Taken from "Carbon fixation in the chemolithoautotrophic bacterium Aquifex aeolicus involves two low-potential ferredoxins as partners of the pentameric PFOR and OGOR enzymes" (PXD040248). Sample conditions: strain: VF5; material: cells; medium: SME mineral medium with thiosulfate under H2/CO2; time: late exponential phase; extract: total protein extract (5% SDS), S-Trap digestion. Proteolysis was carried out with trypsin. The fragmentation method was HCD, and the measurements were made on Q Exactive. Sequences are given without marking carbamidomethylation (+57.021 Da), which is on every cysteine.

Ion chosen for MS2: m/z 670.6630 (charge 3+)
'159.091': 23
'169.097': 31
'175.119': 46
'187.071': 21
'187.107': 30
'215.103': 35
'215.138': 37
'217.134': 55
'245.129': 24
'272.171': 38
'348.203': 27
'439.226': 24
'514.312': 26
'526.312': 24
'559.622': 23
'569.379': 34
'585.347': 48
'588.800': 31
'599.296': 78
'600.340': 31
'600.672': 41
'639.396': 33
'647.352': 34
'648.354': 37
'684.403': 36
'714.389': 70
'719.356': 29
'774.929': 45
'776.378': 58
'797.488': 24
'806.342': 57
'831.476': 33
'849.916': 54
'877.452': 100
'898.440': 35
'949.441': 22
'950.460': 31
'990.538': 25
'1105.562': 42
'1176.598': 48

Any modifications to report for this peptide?
No, none to report.

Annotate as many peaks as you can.
175.119,y1
272.171,y2
514.312,y4
585.347,y5
714.389,y6
877.452,y7
439.226,y7^2
990.538,y8
1105.562,y9
1176.598,y10
588.800,y10^2
719.356,y12^2
776.378,y13^2
849.916,y14^2
898.440,y15^2
599.296,y15^3
215.103,b2
187.107,a2
187.071,int. AD
217.134,int. PF-28
245.129,int. PF

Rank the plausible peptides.
VDPFNNFADIYEANKPR (firm, 99%)